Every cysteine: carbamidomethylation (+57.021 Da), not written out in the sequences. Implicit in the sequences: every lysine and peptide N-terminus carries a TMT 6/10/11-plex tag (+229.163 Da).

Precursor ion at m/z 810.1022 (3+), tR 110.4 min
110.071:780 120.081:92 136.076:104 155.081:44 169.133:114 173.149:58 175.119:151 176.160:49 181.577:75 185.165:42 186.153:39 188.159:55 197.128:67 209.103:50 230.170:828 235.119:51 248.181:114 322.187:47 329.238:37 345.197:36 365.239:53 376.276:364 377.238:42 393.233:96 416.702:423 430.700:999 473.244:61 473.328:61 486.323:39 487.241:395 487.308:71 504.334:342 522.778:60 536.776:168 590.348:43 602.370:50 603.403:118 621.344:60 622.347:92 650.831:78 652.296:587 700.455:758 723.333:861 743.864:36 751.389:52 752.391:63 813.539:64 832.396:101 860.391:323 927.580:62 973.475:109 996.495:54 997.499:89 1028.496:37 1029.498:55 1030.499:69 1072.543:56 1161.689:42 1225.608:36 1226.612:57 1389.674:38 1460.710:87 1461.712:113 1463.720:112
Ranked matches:
#1 FCDAHLVLDGEEIPVQK - near certain, 99%
Formula: C103[13C]8H176N24[15N]2O32S
Monoisotopic mass: 2427.2874 Da
Cleavages seen: 13 of 16
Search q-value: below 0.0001
From protein: Gigaxonin (Gan, Q8CA72)
Location: 29-45
Neutral mass: 2427.285 Da
Peak annotations:
430.700,b_5²⁺
723.333,b_4
230.170,tag ion
110.071,immonium H
700.455,y_4
652.296,b_3
487.241,b_6²⁺
376.276,y_1
504.334,y_2
860.391,b_5
536.776,b_7²⁺
603.403,y_3
169.133,int(PV-CO)
973.475,b_6
832.396,a_5
120.081,immonium F
650.831,b_9²⁺
487.308,y_2-NH3
197.128,int(PV)
813.539,y_5
1072.543,b_7
209.103,int(AH)
322.187,int(AHL)
377.238,b_1
486.323,y_2-H2O
743.864,b_11²⁺

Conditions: The origin of the sample is Mus musculus. Recorded for this sample: strain: C57BL/6J background; material: hippocampus; time: postnatal day 20; extract: total proteome (phospho-enrichment flow-through), high-pH reversed-phase fraction; tmt mix: 5 control and 5 Ndr1/2 double knockout hippocampi; fraction: high-pH fraction 4. The proteins had been digested by trypsin. The peptide ions were fragmented by HCD; the mass spectrometer was Orbitrap Eclipse.